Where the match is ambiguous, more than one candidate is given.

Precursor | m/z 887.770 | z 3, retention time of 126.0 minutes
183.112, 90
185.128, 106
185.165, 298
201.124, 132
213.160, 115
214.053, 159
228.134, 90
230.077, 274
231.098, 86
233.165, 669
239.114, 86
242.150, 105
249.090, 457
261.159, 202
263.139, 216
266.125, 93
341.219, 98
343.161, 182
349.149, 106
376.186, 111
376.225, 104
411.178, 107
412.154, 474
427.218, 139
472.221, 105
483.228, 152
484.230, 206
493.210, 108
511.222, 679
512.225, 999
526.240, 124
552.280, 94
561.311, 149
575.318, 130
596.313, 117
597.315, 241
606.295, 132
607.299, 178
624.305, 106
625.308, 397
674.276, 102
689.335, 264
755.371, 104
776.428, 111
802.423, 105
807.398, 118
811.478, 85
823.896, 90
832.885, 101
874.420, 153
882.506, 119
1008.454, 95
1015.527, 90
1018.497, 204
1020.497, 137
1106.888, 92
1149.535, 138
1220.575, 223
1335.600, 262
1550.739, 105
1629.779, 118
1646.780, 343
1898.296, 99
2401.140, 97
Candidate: FLDGGLLANNPTLDAMSEIHQYNK
Reliability: high
Mods: none
Formula: C117H181N31O38S
Matched intensity: 33%
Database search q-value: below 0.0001
From protein: phospholipase A2 (pla2g6, A0A8C4DFP7)
Residues: 687-710
Organism: Dicentrarchus labrax
Peak identities:
- y4, 552.280
- y5, 689.335
- y6, 802.423
- y8, 1018.497
- y9, 1149.535
- y10, 1220.575
- y11, 1335.600
- y14, 1646.780
- y14++, 823.896
- b2, 261.159
- b3, 376.186
- b10, 1015.527
- b22, 2401.140
- y14-NH3, 1629.779
- b5-H2O, 472.221
- a2, 233.165
- int(GGL), 228.134
- int(DGG), 230.077
- int(GGLL), 341.219
- int(LDGG), 343.161
- int(PTLD), 427.218

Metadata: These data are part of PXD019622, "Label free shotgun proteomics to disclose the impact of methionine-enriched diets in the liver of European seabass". Origin (species): Dicentrarchus labrax. Experimental condition: material: liver; time: 85 days of feeding. Cleavage enzyme: trypsin. Spectra were acquired on Q Exactive.